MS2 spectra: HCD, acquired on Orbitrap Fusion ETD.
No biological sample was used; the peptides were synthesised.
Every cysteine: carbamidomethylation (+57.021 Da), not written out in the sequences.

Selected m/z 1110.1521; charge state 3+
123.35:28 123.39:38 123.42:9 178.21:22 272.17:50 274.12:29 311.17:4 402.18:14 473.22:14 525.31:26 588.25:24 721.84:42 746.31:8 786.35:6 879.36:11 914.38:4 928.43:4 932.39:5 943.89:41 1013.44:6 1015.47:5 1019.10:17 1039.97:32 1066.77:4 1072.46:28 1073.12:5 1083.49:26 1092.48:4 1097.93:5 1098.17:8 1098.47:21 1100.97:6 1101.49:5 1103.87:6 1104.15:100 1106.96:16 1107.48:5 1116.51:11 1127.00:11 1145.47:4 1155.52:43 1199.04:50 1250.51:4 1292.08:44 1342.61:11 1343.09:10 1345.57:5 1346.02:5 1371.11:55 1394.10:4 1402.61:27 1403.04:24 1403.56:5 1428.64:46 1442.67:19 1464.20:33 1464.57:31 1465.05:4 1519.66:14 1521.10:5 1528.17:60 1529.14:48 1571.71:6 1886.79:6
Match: ICQADGTWSGSSPHCIEPTQTSCENPGVPR, probability 0.99
Molecular formula: C136H210N42O50S3
Error: +0.0 ppm
Bonds covered: 19 of 29
Observed mass: 3327.434 Da
Order taken from the database: P13-I16, P18-Q20, C23-N25, P26-V28, P29-R30
Matched peaks:
123.35 28 n/a
123.39 38 n/a
123.42 9 n/a
178.21 22 n/a
272.17 50 y(2)
274.12 29 b(2)
311.17 4 n/a
402.18 14 b(3)
473.22 14 b(4)
525.31 26 y(5)
588.25 24 b(5)
721.84 42 y(13)^2+
746.31 8 b(7)
786.35 6 y(14)^2+
879.36 11 b(16)^2+
914.38 4 b(8)-H2O
928.43 4 y(8)
932.39 5 b(8)
943.89 41 b(17)^2+
1013.44 6 n/a
1015.47 5 y(9)
1019.10 17 y(28)^3+
1039.97 32 y(18)^2+
1066.77 4 n/a
1072.46 28 y(29)^3+
1073.12 5 n/a
1083.49 26 y(19)^2+
1092.48 4 n/a
1097.93 5 n/a
1098.17 8 n/a
1098.47 21 y(10)-H2O
1100.97 6 n/a
1101.49 5 n/a
1103.87 6 n/a
1104.15 100 p-H2O^3+
1106.96 16 b(20)^2+
1107.48 5 b(20)^2+ isotope
1116.51 11 y(10)
1127.00 11 y(20)^2+
1145.47 4 b(11)-H2O
1155.52 43 y(21)^2+
1199.04 50 y(22)^2+
1250.51 4 b(12)
1292.08 44 y(23)^2+
1342.61 11 y(24)^2+
1343.09 10 y(24)^2+ isotope
1345.57 5 n/a
1346.02 5 n/a
1371.11 55 y(25)^2+
1394.10 4 n/a
1402.61 27 n/a
1403.04 24 n/a
1403.56 5 n/a
1428.64 46 y(26)^2+
1442.67 19 y(13)
1464.20 33 n/a
1464.57 31 n/a
1465.05 4 n/a
1519.66 14 y(28)-NH3^2+
1521.10 5 n/a
1528.17 60 y(28)^2+
1529.14 48 b(28)^2+
1571.71 6 y(14)
1886.79 6 b(17)